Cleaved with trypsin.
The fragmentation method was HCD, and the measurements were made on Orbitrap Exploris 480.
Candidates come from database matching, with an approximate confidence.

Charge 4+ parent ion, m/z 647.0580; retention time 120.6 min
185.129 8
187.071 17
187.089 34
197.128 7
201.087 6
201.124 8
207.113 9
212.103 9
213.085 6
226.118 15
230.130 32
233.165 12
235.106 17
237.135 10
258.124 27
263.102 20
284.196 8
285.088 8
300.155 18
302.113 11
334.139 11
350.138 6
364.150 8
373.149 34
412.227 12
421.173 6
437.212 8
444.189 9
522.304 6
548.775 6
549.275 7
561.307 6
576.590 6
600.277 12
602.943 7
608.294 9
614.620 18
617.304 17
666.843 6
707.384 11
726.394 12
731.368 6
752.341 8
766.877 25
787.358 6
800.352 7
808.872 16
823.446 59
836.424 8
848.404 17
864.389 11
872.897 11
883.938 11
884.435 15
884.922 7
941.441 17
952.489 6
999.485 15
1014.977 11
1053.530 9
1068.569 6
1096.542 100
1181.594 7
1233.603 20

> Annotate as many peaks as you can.
- 707.384: y_6
- 836.424: y_7 +E
- 999.485: y_8 +Y
- 1096.542: y_9 +P
- 548.775: y_9++
- 1233.603: y_10 +H
- 617.304: y_10++
- 666.843: y_11++ +V
- 731.368: y_12++ +E
- 766.877: y_13++ +A
- 848.404: y_14++ +Y
- 883.938: y_15++ +A
- 941.441: y_16++ +D
- 1014.977: y_17++ +F
- 258.124: b_2 +AW
- 373.149: b_3 +D
- 444.189: b_4 +A
- 561.307: y_4-H2O
- 608.294: y_10-H2O++
- 230.130: a_2
- 185.129: internal AL
- 187.071: internal DA
- 201.087: internal AE
- 207.113: internal AY-CO
- 235.106: internal AY
- 237.135: internal VH
- 263.102: internal FD
- 300.155: internal DAL
- 302.113: internal WD
- 334.139: internal FDA
- 350.138: internal DAY
- 364.150: internal YAE
- 421.173: internal DAYA
- 437.212: internal AEVH
- 549.275: y_9++ isotope
- 884.435: y_15++ isotope

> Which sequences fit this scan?
AWDALFDAYAEVHPYEAGEFKR
ID confidence: firm, 99%

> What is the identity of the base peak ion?
The annotation at m/z 1096.542 is y_9, which stands for the last 9 residues (PYEAGEFKR), charge 1+.

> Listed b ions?
b2, b3 and b4.

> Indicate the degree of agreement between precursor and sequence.
Against the calculated m/z of 647.0578, the error is +0.2 ppm.